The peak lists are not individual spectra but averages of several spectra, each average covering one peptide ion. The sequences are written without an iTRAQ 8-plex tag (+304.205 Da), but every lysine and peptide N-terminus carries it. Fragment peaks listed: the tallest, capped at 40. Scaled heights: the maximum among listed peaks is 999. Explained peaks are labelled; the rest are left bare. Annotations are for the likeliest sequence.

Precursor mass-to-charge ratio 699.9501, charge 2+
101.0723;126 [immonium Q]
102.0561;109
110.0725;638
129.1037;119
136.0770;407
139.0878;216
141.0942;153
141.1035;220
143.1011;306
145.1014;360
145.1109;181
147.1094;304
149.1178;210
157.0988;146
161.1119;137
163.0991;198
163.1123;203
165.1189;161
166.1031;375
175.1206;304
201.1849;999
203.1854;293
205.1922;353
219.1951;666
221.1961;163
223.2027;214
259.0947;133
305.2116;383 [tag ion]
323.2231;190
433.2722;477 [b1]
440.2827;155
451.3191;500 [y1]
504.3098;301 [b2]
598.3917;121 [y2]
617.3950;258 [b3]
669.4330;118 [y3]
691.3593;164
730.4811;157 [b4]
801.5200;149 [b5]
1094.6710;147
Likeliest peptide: QAILAFK
Assignment confidence: very strong
Mods: only the fixed ones
Chemical formula: C52[13C]14H111N15[15N]2O15
Calculated monoisotopic mass: 1397.8856 Da
Bond coverage: 6 of 6
Protein match: DNA-binding and peroxide stress resistance protein YaaA (yaaA, P0A8I3)
Position in protein: 78-84
Stretches of unproven order: none

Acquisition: The sample derives from Escherichia coli. Ion dissociation was performed by HCD.